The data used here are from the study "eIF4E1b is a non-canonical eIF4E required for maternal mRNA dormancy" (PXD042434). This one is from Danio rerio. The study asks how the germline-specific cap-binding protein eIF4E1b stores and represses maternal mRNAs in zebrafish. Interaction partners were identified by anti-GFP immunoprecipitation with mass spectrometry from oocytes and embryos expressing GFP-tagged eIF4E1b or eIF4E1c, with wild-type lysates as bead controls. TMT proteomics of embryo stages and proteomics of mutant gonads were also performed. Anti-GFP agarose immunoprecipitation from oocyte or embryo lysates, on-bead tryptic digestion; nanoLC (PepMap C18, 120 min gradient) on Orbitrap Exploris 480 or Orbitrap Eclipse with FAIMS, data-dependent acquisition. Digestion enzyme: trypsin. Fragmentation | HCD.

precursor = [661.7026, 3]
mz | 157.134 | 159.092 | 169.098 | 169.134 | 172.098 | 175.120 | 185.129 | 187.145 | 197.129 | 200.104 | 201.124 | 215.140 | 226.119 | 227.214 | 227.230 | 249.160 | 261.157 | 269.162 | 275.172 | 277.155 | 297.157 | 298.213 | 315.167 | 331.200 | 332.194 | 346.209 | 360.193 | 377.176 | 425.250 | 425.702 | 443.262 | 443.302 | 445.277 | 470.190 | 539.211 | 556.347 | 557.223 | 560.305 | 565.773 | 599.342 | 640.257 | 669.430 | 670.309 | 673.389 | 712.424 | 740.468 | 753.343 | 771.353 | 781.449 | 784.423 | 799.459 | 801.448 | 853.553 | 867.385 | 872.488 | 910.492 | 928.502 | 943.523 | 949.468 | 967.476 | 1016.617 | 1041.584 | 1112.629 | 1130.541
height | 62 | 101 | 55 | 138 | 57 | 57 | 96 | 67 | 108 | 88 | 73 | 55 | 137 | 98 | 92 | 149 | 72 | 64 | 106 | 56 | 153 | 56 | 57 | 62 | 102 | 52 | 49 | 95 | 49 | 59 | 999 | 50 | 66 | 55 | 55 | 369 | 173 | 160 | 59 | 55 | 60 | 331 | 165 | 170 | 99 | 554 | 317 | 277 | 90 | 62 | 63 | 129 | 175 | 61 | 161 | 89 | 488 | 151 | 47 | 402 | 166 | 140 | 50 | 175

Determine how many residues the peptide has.
It has 20 residues.

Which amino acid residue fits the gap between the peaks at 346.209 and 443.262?
The gap amounts to 97.053; the matching residue is proline (P) at residue mass 97.053.

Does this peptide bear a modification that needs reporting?
No, there is none to report.

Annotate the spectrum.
[(443.262, "y5"), (740.468, "y8"), (967.476, "b10"), (556.347, "y6"), (669.430, "y7"), (753.343, "b8-H2O"), (771.353, "b8"), (853.553, "y9"), (1130.541, "b11"), (557.223, "b6"), (1016.617, "y10"), (670.309, "b7"), (297.157, "internal PAGA"), (249.160, "internal YL-CO"), (169.134, "internal PV-CO"), (226.119, "internal PAG"), (197.129, "internal PV"), (275.172, "y3"), (185.129, "internal AI"), (200.104, "internal AGA"), (201.124, "y2-NH3"), (187.145, "internal IT-CO"), (157.134, "internal AI-CO"), (277.155, "internal YL"), (298.213, "internal LAL"), (169.098, "internal PA"), (215.140, "internal IT"), (539.211, "b6-H2O"), (470.190, "internal PDEGA"), (346.209, "y4"), (360.193, "internal PVY"), (949.468, "b10-H2O")]

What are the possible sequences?
SPDEGAITPVYLALLPAGAK (confidence 99%)

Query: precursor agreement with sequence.
The m/z should be 661.6981 in theory, so the error is +6.8 ppm.

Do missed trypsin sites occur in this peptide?
Missed cleavages: none.